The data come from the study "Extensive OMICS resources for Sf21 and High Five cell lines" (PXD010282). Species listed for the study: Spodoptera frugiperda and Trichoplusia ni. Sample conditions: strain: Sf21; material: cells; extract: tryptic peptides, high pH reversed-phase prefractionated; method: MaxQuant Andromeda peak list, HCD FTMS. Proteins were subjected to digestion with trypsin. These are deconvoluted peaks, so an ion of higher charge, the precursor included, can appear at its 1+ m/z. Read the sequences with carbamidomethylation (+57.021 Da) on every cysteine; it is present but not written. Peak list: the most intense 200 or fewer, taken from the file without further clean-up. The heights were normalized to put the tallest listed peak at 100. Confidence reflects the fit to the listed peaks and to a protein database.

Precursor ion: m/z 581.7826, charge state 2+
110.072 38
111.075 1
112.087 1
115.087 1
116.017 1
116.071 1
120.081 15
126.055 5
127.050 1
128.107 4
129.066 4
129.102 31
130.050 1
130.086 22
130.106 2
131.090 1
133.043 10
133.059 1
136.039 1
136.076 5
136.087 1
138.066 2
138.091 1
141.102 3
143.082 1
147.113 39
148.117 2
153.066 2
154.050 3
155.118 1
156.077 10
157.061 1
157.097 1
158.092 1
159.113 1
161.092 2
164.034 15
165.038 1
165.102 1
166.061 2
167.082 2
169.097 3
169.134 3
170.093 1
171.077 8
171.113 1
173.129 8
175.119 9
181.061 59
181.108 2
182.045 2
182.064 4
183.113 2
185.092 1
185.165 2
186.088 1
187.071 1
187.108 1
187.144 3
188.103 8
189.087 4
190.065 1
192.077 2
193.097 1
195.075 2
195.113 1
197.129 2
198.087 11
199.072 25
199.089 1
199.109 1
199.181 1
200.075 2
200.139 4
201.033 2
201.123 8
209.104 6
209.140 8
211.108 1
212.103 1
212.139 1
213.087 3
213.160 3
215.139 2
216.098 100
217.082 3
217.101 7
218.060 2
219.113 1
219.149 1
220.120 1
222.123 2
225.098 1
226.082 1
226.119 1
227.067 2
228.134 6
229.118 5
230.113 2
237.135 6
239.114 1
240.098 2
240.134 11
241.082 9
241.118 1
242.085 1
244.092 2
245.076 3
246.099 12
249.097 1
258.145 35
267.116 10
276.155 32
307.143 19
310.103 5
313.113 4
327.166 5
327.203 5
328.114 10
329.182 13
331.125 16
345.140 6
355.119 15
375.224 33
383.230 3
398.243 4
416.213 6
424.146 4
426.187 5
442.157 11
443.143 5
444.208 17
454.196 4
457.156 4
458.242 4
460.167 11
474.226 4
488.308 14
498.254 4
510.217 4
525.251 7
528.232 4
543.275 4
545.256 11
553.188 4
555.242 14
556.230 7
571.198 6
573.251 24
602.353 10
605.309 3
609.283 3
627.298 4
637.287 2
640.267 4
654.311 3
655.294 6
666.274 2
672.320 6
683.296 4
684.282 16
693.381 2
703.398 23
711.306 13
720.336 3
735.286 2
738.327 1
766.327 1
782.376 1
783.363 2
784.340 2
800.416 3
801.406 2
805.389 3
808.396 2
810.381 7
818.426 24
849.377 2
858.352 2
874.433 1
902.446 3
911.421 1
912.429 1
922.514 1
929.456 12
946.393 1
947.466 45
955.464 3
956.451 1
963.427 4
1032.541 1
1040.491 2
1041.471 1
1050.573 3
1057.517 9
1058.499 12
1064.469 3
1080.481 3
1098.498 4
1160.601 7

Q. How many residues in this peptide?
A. It has 10 residues.

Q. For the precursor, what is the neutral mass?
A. Computed: 1161.551 Da. Method: (m/z − 1.00728) × 2.

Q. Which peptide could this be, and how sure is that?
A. SQEDTNLVEK
Posterior probability: 99%
Alternative assignments: none

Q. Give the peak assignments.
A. 147.113 [y1] | 276.155 [y2] | 375.224 [y3] | 488.308 [y4] | 602.353 [y5] | 703.398 [y6] | 818.426 [y7] | 947.466 [y8] | 216.098 [b2] | 345.140 [b3] | 460.167 [b4] | 129.102 [y1-H2O] | 130.086 [y1-NH3] | 258.145 [y2-H2O] | 800.416 [y7-H2O] | 801.406 [y7-NH3] | 929.456 [y8-H2O] | 1057.517 [y9-H2O] | 1058.499 [y9-NH3] | 198.087 [b2-H2O] | 199.072 [b2-NH3] | 328.114 [b3-NH3] | 442.157 [b4-H2O] | 443.143 [b4-NH3] | 188.103 [a2] | 185.165 [internal-LV-CO] | 189.087 [internal-DT-CO] | 200.139 [internal-NL-CO] | 201.123 [internal-VE-CO] | 211.108 [internal-VE-H2O] | 213.160 [internal-LV] | 217.082 [internal-DT] | 227.067 [internal-ED-H2O] | 228.134 [internal-NL] | 229.118 [internal-VE] | 245.076 [internal-ED] | 313.113 [internal-DTN-H2O] | 327.203 [internal-NLV] | 329.182 [internal-TNL] | 331.125 [internal-DTN] | 444.208 [internal-DTNL] | 130.106 [y1-H2O isotope] | 131.090 [y1-NH3 isotope] | 148.117 [y1 isotope] | 199.089 [b2-H2O isotope] | 217.101 [b2 isotope]

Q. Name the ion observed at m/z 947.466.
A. The ion y8 accounts for m/z 947.466: the last 8 residues (EDTNLVEK), charge 1+.